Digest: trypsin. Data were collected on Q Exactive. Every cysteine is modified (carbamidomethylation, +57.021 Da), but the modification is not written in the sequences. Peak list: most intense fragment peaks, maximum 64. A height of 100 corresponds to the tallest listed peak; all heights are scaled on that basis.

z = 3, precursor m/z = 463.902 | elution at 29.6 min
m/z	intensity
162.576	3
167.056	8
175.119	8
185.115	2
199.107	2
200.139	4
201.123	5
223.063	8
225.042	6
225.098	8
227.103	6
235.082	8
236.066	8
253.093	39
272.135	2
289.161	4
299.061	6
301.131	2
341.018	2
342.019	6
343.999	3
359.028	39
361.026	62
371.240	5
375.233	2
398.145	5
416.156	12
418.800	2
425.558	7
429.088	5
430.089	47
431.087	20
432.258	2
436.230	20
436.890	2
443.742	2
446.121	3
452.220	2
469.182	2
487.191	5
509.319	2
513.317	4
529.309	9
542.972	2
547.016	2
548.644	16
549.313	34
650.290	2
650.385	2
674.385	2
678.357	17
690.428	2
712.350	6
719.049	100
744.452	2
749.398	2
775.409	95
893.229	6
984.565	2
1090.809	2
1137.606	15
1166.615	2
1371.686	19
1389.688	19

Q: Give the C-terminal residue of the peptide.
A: The residue is arginine (R).

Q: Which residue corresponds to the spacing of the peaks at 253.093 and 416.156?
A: The distance between the peaks is 163.063, which fits the residue mass of tyrosine (Y), 163.063.

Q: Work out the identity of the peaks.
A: 175.119 y1; 225.098 a2; 235.082 b2-H2O; 253.093 b2; 272.135 y2-NH3; 289.161 y2; 398.145 b3-H2O; 416.156 b3; 425.558 y10+++; 436.230 y3; 443.742 y7-NH3++; 469.182 b4-H2O; 487.191 b4; 549.313 y4; 678.357 y5; 775.409 y6; 1137.606 y9; 1389.688 p

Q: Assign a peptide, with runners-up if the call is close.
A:
* DHYAKPEIFNR (0.99)